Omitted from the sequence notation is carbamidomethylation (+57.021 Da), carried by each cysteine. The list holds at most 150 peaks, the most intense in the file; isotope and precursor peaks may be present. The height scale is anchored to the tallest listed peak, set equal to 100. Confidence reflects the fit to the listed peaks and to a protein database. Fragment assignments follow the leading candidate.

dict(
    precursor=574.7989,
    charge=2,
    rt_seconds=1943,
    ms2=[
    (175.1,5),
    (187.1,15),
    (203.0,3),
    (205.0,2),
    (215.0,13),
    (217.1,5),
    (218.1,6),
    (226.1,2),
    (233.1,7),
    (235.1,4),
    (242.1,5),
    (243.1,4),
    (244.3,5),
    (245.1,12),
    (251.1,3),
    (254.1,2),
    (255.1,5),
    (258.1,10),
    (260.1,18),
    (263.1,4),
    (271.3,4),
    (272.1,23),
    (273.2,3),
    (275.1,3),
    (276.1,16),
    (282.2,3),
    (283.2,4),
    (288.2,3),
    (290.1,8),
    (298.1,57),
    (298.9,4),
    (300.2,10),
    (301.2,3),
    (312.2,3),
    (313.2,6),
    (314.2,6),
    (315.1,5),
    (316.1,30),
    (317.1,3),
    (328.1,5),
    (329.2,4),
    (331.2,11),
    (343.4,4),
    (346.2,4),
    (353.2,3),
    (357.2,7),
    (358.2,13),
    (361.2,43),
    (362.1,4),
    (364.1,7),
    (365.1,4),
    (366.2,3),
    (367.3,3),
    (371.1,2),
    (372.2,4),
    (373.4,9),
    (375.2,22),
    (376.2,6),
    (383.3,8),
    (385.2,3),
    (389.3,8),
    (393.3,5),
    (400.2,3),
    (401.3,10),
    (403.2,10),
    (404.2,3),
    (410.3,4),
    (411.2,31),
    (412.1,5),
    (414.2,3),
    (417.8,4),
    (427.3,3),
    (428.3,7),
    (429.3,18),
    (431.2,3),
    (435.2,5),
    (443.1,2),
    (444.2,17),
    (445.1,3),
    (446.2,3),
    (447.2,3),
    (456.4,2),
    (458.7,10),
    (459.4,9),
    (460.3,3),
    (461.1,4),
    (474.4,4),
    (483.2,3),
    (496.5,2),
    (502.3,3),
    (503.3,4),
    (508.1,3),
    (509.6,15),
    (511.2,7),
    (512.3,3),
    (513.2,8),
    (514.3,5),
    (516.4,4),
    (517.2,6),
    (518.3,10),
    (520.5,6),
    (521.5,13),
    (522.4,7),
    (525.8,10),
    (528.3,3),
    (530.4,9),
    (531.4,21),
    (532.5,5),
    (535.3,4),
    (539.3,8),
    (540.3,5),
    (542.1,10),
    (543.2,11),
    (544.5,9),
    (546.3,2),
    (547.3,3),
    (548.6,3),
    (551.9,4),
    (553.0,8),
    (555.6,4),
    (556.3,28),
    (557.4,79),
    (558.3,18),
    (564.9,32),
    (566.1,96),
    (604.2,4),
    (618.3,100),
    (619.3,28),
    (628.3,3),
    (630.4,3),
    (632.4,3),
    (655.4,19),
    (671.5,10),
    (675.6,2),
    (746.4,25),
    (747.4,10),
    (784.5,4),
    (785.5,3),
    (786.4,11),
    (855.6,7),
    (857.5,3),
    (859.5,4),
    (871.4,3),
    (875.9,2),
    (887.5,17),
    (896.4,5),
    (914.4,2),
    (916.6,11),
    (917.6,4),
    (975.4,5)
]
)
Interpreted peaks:
175.1,y1+
521.5,y5+
618.3,y6+
746.4,y7+
859.5,y8+
916.6,y9+
458.7,y9++
509.6,y10++
233.1,b2+
290.1,b3+
403.2,b4+
531.4,b5+
628.3,b6+
316.1,y3-NH3+
272.1,b3-H2O+
385.2,b4-H2O+
513.2,b5-H2O+
375.2,a4+
215.0,b2-H2O+ or y2-NH3+
566.1,precursor-H2O++
404.2,b4+ isotope
532.5,b5+ isotope
619.3,y6+ isotope
747.4,y7+ isotope
Top candidate: MTGIKPGMTGR
Chance of being right: 99%
PTMs: none
Theoretical neutral mass: 1147.5842 Da
Error: -0.8 ppm
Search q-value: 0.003
Observed mass: 1147.583 Da
Peptide ends: one end was not made by the enzyme
Residues whose order the peaks leave open: G7-G10

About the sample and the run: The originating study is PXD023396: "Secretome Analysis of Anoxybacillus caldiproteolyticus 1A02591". The origin of the sample is Thermaerobacillus caldiproteolyticus. Sample details: strain: 1A02591; material: culture supernatant (secretome); medium: casein medium (0.3% casein, 0.2% yeast extract, artificial seawater, pH 7.5); time: 12 h growth at 55°C; extract: TCA/acetone precipitated proteins, trypsin digest; genome: JAEILW000000000. Enzymatic digestion was performed using trypsin. Instrument: LTQ Orbitrap Elite; fragmentation: CID. MS2 resolution: low (0.5 m/z tolerance).